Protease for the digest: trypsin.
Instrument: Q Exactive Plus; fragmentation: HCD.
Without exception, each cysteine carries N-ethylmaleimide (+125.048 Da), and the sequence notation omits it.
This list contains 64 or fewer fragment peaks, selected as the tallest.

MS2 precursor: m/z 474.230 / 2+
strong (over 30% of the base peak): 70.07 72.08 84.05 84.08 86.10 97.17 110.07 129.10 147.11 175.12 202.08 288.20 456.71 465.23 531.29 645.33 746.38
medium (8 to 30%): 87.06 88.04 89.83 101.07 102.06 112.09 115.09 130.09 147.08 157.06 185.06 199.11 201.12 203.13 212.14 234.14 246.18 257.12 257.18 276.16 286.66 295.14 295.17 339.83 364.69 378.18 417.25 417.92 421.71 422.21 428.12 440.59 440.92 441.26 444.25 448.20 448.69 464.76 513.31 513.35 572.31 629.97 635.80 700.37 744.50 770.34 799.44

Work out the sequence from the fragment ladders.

At charge 2+, a precursor m/z of 474.230 gives a neutral mass of 946.445 Da.

Series: y; read from: C-terminus; start: water plus a proton (19.018):
y1 175.12: +156.10 = R
y2 288.20: +113.08 = L/I
y3 417.25: +129.05 = E
y4 531.29: +114.04 = N
y5 645.33: +114.04 = N
y6 746.38: +101.05 = T
Going from the last y ion to the whole peptide (MH+): 201.07 = a gap consistent with N + S

These singly charged ions give only part of the sequence: [201.07 Da]TNNELR. Each L may be isoleucine.

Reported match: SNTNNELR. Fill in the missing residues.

201.07: SN, 201.075 by calculation
Peptide mass: 946.447 Da (calculated).

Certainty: 0.99
Fragment ions: 84.05 = immonium E-18; 86.10 = immonium L/I; 87.06 = immonium N; 102.06 = immonium E; 112.09 = immonium R-17; 175.12 = y1; 185.06 = b2-17; 202.08 = b2; 288.20 = y2; 364.69 = y6-18^2; 417.25 = y3; 421.71 = y7-18^2; 422.21 = y7-17^2; 465.23 = precursor-18^2; 531.29 = y4; 645.33 = y5; 746.38 = y6